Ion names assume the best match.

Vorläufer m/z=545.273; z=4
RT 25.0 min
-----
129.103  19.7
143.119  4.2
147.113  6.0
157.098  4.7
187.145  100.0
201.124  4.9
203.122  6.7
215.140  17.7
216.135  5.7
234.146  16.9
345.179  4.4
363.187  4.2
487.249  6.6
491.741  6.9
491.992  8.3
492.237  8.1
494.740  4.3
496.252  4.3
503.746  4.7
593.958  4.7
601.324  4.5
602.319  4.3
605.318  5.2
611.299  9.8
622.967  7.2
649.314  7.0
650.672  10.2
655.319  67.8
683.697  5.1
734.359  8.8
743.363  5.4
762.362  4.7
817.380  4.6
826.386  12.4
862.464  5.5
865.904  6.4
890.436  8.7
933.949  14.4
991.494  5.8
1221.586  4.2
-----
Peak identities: y1-H2O at 129.103; y1 at 147.113; a2 at 187.145; int VT at 201.124; b2 at 215.140; y2-H2O at 216.135; y2 at 234.146; y3-H2O at 345.179; y3 at 363.187; y8-H2O++ at 487.249; y17++++ at 491.741; y17++++ iso1 at 491.992; y4 at 492.237; y8++ at 496.252; y15+++ at 593.958; y5 at 605.318; y10++ at 611.299; y16+++ at 622.967; y17+++ at 655.319; y6 at 734.359; y14-H2O++ at 817.380; y14++ at 826.386; y15++ at 890.436; y16++ at 933.949; y8 at 991.494; y10 at 1221.586
Possible identities:
1. TLPSKEDSVTEEKEIEESK 0.99
Modifications: none | Molecular formula: C91H152N22O39 | Monoisotopic mass: 2177.0587 Da | Matched intensity: 83% | Protein match: Zinc finger FYVE domain-containing protein 9 (ZFYVE9, O95405)

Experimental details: Taxon: Homo sapiens. Digestion was done with trypsin. Fragmentation: HCD.